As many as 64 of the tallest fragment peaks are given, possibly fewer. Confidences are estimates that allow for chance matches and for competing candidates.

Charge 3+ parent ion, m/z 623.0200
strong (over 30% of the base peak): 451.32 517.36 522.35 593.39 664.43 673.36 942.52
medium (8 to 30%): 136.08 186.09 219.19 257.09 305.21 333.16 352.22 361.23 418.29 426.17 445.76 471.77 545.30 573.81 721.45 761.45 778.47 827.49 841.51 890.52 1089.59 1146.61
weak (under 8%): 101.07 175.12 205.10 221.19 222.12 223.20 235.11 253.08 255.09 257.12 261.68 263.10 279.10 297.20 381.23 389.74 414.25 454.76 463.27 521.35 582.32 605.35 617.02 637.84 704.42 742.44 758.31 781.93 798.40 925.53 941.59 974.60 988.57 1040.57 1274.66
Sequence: (itraq8)-LVFYDFGQAAK(itraq8)
Match confidence: 0.99
Chemical formula: C75[13C]14H135N19[15N]2O22; Monoisotopic mass: 1866.0501 Da; Mass error: -6.4 ppm; Intensity explained: 76%; Backbone bonds with an ion: 10 of 10; Source protein: ABC1 atypical kinase-like domain-containing protein (PHATRDRAFT_45081, B7FWE4); Location: 1007-1017; Taxon: Phaeodactylum tricornutum; Residues whose order the peaks leave open: none
Annotation: 101.07 -> Imm-Q, 136.08 -> Imm-Y, 186.09 -> internal-GQ, 205.10 -> internal-FG, 235.11 -> internal-DF-CO, 257.12 -> internal-GQA, 261.68 -> y2^2, 263.10 -> internal-DF, 279.10 -> internal-YD, 297.20 -> y3^2, 305.21 -> cleaved tag, 333.16 -> internal-FGQ, 361.23 -> y4^2, 381.23 -> y5-NH3^2, 389.74 -> y5^2, 418.29 -> b1, 426.17 -> internal-FYD, 451.32 -> y1, 454.76 -> y6-NH3^2, 463.27 -> y6^2, 517.36 -> b2, 522.35 -> y2, 593.39 -> y3, 617.02 -> p-H2O^3, 664.43 -> b3, 704.42 -> y4-NH3, 721.45 -> y4, 761.45 -> y5-NH3, 778.47 -> y5, 827.49 -> b4, 925.53 -> y6, 942.52 -> b5, 1040.57 -> y7, 1089.59 -> b6, 1146.61 -> b7, 1274.66 -> b8

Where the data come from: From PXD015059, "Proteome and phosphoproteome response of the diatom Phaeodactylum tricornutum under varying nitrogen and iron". Sample from Phaeodactylum tricornutum. Conditions of this sample: material: cells. Digestion enzyme: trypsin. Recorded on LTQ Orbitrap Velos.